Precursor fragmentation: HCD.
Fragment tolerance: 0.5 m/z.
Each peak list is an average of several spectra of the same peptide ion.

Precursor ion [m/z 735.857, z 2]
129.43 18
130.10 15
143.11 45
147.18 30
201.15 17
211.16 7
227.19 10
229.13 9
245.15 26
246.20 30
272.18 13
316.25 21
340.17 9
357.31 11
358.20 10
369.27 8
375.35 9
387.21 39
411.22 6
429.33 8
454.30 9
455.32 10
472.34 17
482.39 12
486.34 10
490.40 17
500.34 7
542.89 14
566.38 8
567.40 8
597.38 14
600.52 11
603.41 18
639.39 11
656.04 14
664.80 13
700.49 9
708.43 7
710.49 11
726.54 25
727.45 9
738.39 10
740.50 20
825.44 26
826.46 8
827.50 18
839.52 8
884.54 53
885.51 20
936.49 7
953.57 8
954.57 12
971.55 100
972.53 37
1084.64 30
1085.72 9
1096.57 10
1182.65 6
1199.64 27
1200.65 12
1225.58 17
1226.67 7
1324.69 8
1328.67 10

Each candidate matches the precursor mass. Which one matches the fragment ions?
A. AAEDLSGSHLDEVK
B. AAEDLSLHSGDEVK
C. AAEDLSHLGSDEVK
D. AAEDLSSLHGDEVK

Option A, AAEDLSGSHLDEVK. The b and y ions that match come to 24 for A, 21 for B, 21 for C and 21 for D.

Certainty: firm, 99%
Matched peaks:
130.10	y1-NH3
143.11	b2
147.18	y1
229.13	y2-NH3
246.20	y2
272.18	b3
357.31	y3-H2O
369.27	b4-H2O
375.35	y3
387.21	b4
472.34	a5 or y4-H2O
482.39	b5-H2O
486.34	y9(2+)
490.40	y4
500.34	b5
542.89	y10(2+)
600.52	y11(2+)
603.41	y5
664.80	y12(2+)
700.49	y13(2+)
740.50	y6
827.50	y7
884.54	y8
885.51	y8 M+1
953.57	y9-H2O or a10
954.57	y9-NH3
971.55	y9
972.53	y9 M+1
1084.64	y10
1085.72	y10 M+1
1096.57	b11
1182.65	y11-NH3
1199.64	y11
1200.65	y11 M+1
1225.58	b12
1226.67	b12 M+1
1324.69	b13
1328.67	y12